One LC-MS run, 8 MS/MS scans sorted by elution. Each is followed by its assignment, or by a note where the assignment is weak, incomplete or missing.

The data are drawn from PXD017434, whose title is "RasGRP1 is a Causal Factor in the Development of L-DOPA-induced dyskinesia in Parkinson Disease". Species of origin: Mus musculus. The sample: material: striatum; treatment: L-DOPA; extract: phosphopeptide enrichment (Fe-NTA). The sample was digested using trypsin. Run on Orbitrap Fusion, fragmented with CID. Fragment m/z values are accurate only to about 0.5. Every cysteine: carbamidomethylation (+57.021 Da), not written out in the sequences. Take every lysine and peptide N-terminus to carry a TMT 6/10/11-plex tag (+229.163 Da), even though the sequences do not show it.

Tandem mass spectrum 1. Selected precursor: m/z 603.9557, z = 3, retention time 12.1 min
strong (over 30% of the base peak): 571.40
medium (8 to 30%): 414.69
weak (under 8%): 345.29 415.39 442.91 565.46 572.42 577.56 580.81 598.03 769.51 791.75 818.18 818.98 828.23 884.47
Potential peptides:
1) DKGS[Phospho]PHSEGSDR (0.90)
Backbone bonds with an ion: 1 of 11 | Source protein: Glutamate receptor ionotropic, NMDA 2A (Grin2a, P35436)
Matched peaks:
y(8): 884.47
b(4)-H3PO4^2: 414.69
b(11)-H3PO4^2: 769.51
parent-H3PO4^3: 571.40
parent-H2O^3: 598.03

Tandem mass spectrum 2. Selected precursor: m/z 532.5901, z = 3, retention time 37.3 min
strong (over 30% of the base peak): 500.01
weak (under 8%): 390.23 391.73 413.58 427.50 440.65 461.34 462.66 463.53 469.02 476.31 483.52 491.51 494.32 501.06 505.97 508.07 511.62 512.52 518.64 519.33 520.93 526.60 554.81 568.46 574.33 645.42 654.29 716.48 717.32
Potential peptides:
1) SMS[Phospho]HQAAIASQR (0.50)
2) S[Phospho]MSHQAAIASQR (0.45)
The site of the modification is ambiguous.
Source protein: Vacuolar protein sorting-associated protein 26B (Vps26b, Q8C0E2)
Matched peaks (best match):
y(4): 461.34
y(5): 574.33
y(6): 645.42
y(7): 716.48
b(6)^2: 476.31
b(4)-H3PO4: 654.29
b(5)-H3PO4^2: 391.73
parent-H3PO4^3: 500.01
y(7)+i: 717.32

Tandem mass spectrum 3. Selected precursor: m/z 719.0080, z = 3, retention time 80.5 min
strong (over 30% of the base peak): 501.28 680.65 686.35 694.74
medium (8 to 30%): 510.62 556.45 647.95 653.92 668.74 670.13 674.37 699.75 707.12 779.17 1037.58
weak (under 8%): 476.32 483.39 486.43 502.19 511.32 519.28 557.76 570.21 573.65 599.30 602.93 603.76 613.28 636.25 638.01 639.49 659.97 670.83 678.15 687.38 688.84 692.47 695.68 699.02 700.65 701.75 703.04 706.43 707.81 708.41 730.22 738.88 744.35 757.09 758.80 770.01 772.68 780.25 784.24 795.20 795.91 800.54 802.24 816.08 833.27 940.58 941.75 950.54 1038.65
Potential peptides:
1) TS[Phospho]TPVRS[Phospho]PGGSTMMK (0.35)
2) TST[Phospho]PVRS[Phospho]PGGSTMMK (0.30)
3) T[Phospho]STPVRS[Phospho]PGGSTMMK (0.15)
4) something unlisted (0.20)
The site of the modification is ambiguous.
Matched peaks (best match):
y(7): 940.58
y(8): 1037.58
y(10)^2: 680.65
y(12)^2: 779.17
b(3)-H3PO4: 501.28
b(11)-H3PO4^2: 659.97
b(11)-H2O^2: 699.75
parent-H3PO4^3: 686.35
b(3)-H3PO4+i: 502.19
y(7)+i: 941.75
y(8)+i: 1038.65

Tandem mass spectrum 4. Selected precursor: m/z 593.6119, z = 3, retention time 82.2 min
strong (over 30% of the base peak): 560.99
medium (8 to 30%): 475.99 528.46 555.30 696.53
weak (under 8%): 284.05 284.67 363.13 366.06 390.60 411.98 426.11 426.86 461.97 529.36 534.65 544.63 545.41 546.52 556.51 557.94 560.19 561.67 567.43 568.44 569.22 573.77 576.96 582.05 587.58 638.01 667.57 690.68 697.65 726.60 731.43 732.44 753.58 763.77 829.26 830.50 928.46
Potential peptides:
1) RLS[Phospho]GGAVPSAS[Phospho]MTR (0.65)
2) RLS[Phospho]GGAVPS[Phospho]ASMTR (0.15)
3) RLS[Phospho]GGAVPSASMT[Phospho]R (0.15)
The site of the modification is ambiguous.
Source protein: Protein NDRG4 (Ndrg4, Q8BTG7)
Matched peaks (best match):
y(7): 829.26
y(10)^2: 528.46
b(7)^2: 475.99
y(7)-H3PO4: 731.43
b(3)-H3PO4^2: 284.67
b(7)-H3PO4^2: 426.86
b(11)-H3PO4^2: 638.01
parent-H3PO4^3: 560.99
y(7)-H3PO4+i: 732.44

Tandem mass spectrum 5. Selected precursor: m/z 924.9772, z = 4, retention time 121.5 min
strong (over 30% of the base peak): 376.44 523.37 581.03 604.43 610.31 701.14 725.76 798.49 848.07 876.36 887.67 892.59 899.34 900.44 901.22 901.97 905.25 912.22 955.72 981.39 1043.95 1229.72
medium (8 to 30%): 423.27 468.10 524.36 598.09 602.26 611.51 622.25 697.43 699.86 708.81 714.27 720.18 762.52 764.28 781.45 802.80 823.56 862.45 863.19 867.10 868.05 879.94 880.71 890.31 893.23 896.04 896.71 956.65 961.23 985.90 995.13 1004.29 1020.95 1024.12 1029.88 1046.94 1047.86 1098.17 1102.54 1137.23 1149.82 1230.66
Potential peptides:
1) EKEPTKPLES[Phospho]PTS[Phospho]PVSNETTSSFK (0.65)
2) EKEPTKPLES[Phospho]PTSPVS[Phospho]NETTSSFK (0.15)
3) EKEPTKPLES[Phospho]PT[Phospho]SPVSNETTSSFK (0.05)
4) something unlisted (0.15)
The site of the modification is ambiguous.
Source protein: A-kinase anchor protein 12 (Akap12, Q9WTQ5)
Matched peaks (best match):
y(1): 376.44
y(2): 523.37
y(3): 610.31
y(4): 697.43
y(5): 798.49
y(6): 899.34
y(9): 1229.72
y(14)^2: 896.04
y(16)^2: 1043.95
b(3)^2: 423.27
b(6)^2: 701.14
y(5)-NH3: 781.45
b(10)-H3PO4^2: 905.25
b(12)-H3PO4^2: 1004.29
parent-H3PO4^4: 900.44
y(2)+i: 524.36
y(3)+i: 611.51
y(9)+i: 1230.66

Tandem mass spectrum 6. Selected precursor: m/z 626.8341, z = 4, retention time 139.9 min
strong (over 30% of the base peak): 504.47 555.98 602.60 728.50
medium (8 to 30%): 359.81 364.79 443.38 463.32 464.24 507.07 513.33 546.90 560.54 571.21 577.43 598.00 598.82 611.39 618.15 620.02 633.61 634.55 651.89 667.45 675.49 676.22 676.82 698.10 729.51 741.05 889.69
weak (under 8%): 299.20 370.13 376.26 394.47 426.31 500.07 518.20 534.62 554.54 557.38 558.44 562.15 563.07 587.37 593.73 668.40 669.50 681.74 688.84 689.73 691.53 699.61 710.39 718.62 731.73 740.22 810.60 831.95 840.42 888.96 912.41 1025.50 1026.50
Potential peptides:
1) SNSPLPSIQLQPQS[Phospho]PSASK (0.95)
Backbone bonds with an ion: 11 of 18 | Source protein: Protocadherin 1 (Pcdh1, F7BJK1)
Matched peaks:
y(1): 376.26
y(2): 463.32
y(5): 718.62
y(5)^2: 359.81
y(6)^2: 443.38
y(8)^2: 555.98
y(9)^2: 620.02
y(10)^2: 676.22
y(14)^2: 888.96
b(3): 518.20
b(5): 728.50
b(7): 912.41
b(8): 1025.50
b(9)^2: 577.43
b(11)^2: 698.10
b(13)^2: 810.60
y(6)-H3PO4^2: 394.47
y(10)-H2O^2: 667.45
y(11)-H3PO4^2: 691.53
b(5)-H2O: 710.39
y(8)-H3PO4^2 or y(7)^2: 507.07
parent-H3PO4^4: 602.60
y(2)+i: 464.24
b(5)+i: 729.51

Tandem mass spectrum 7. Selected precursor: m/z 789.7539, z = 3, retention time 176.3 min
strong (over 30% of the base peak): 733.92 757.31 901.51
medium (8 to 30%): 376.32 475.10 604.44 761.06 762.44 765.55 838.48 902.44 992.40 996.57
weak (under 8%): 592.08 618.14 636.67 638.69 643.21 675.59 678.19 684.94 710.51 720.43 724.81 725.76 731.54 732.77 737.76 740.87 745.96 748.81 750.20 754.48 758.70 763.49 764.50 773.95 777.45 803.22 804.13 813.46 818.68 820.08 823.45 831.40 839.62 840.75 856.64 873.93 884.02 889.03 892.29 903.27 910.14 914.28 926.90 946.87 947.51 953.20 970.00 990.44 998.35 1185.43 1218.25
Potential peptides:
1) AETSLGIPS[Phospho]PTEISAEVK (0.60)
2) AETSLGIPSPT[Phospho]EISAEVK (0.35)
The site of the modification is ambiguous.
Source protein: Protein FAM114A2 (Fam114a2, Q8VE88)
Matched peaks (best match):
y(1): 376.32
y(3): 604.44
y(5): 762.44
y(11)^2: 733.92
b(5): 731.54
b(7): 901.51
b(17)^2: 996.57
y(11)-H3PO4^2: 684.94
b(13)-H3PO4^2: 754.48
parent-H3PO4^3: 757.31
y(5)+i: 763.49
b(7)+i: 902.44

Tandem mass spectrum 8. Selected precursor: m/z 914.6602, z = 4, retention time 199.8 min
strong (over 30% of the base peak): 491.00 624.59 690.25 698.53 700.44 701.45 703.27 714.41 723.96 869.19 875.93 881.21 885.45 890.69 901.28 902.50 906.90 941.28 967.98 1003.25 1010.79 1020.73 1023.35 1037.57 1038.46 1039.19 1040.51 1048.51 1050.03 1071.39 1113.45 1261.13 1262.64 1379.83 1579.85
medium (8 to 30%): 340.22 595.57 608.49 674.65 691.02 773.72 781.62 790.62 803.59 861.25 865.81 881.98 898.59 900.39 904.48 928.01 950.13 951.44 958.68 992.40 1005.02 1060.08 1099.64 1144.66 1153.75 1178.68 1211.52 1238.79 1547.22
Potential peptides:
1) LYQSAGGMPGGMPGGFPGGGAPPSGGASS[Phospho]GPTIEEVD (0.25)
2) LYQSAGGMPGGMPGGFPGGGAPPSGGASSGPT[Phospho]IEEVD (0.20)
3) LYQSAGGMPGGMPGGFPGGGAPPSGGAS[Phospho]SGPTIEEVD (0.15)
4) something unlisted (0.40)
The site of the modification is ambiguous.
Matched peaks (best match):
y(10): 1113.45
y(16): 1579.85
b(8): 1037.57
b(12): 1379.83
b(21)^2: 1039.19
b(8)+i: 1038.46